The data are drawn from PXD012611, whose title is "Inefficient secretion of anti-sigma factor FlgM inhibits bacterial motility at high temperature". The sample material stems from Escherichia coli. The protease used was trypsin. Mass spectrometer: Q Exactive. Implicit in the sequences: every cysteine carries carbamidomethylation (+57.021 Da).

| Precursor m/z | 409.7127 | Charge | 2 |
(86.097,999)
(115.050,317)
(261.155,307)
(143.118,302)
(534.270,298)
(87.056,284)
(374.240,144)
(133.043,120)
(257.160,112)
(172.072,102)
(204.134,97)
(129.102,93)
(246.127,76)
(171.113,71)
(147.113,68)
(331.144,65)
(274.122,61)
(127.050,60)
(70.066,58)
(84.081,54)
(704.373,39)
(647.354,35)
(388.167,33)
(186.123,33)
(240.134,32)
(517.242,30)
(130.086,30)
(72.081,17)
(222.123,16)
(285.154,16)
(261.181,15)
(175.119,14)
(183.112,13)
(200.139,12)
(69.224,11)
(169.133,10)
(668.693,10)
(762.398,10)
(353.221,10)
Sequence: GGGLCLGGK, high
Mods: only the fixed ones | Formula: C33H59N11O11S | Calculated monoisotopic mass: 817.4116 Da | Share of listed intensity explained: 93% | Organism: Escherichia coli | Order not shown by the fragments: none
Matched peaks:
| m/z | ion |
|---|---|
| 86.097 | Imm-L/I |
| 115.050 | b2 |
| 261.155 | y3 |
| 143.118 | internal GL-CO |
| 534.270 | y5 |
| 87.056 | a2 |
| 374.240 | y4 |
| 133.043 | Imm-C(cam) |
| 257.160 | a4 |
| 172.072 | b3 |
| 204.134 | y2 |
| 129.102 | y1-H2O |
| 246.127 | internal LC-CO |
| 171.113 | internal GL |
| 147.113 | y1 |
| 331.144 | internal GLC |
| 274.122 | internal LC |
| 84.081 | Imm-K-NH3 |
| 704.373 | y7 |
| 647.354 | y6 |
| 388.167 | internal GGLC |
| 186.123 | y2-H2O |
| 517.242 | y5-NH3 |
| 130.086 | y1-NH3 |
| 285.154 | b4 |